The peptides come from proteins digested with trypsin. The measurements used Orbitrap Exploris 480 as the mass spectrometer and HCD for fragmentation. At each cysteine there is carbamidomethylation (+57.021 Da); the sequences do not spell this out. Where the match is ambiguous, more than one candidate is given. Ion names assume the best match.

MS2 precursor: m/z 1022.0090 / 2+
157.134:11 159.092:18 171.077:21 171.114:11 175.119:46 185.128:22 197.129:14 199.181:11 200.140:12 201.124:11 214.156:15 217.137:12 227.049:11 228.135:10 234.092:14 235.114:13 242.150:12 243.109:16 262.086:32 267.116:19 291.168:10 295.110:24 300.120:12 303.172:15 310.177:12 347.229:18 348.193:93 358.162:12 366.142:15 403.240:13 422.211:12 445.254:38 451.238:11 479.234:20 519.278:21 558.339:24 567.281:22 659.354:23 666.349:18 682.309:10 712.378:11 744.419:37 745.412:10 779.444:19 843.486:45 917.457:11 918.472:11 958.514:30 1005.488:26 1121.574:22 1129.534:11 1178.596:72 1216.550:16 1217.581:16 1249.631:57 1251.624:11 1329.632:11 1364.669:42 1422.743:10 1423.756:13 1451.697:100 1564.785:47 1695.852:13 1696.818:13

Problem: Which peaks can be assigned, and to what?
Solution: y1 +R = 175.119; y4 +GNV = 445.254; y5 +L = 558.339; y6 +W = 744.419; y7 +V = 843.486; y8 +D = 958.514; y9 +Y = 1121.574; y10 +G = 1178.596; y11 +A = 1249.631; y12 +D = 1364.669; y13 +S = 1451.697; y14 +L = 1564.785; b2 +LA = 185.128; b3 +Y = 348.193; b4 +M = 479.234; a2 = 157.134; a4 = 451.238; internal LG = 171.114; internal LS = 201.124; internal YM-CO = 267.116; internal YM = 295.110; W immonium = 159.092

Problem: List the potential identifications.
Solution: LAYMLSDAGYDVWLGNVR - firm